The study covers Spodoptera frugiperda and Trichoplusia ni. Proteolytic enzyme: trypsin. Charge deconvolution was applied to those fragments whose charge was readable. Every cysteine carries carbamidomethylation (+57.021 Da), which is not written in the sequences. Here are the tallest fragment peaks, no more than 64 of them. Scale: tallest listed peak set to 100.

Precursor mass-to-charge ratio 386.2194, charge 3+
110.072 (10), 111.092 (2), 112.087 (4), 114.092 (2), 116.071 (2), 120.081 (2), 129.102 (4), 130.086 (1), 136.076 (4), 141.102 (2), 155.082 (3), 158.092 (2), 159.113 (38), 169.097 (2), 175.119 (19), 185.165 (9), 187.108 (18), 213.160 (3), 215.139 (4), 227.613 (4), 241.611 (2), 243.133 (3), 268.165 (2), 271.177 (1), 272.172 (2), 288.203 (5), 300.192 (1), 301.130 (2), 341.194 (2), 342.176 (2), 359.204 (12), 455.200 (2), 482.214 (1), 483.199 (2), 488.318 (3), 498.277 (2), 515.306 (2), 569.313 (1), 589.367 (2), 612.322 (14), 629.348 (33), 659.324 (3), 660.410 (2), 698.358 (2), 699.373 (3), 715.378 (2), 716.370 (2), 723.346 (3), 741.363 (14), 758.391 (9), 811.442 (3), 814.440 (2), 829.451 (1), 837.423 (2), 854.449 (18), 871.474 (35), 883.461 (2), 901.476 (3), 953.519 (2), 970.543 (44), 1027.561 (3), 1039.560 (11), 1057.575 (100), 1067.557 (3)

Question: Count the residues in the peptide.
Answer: Peptide length = 10 residues.

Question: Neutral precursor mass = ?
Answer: By the relation M = (m/z − 1.00728) × 3, M is 1155.636 Da.

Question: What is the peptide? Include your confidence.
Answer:
1) VSVLENRPSR | 99%

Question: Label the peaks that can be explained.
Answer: Imm-R-NH3 112.087 | y1-NH3 158.092 | a2 159.113 | b2-H2O 169.097 | y1 175.119 | internal VL-CO 185.165 | b2 187.108 | internal VL 213.160 | internal LE-CO 215.139 | internal LE 243.133 | b3-H2O 268.165 | internal SVL 300.192 | y3-H2O 341.194 | y3-NH3 342.176 | y3 359.204 | y4-NH3 498.277 | y4 515.306 | y5-NH3 612.322 | y5 629.348 | y6-NH3 741.363 | y6 758.391 | y7-NH3 854.449 | y7 871.474 | y8-NH3 953.519 | y8 970.543 | y9-H2O 1039.560 | y9 1057.575

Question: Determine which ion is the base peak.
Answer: m/z 1057.575 corresponds to y9, i.e. the last 9 residues (SVLENRPSR), charge 1+.

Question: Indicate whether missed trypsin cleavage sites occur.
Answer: No.

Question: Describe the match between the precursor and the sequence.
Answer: With a calculated m/z of 386.2193, the error comes to +0.3 ppm.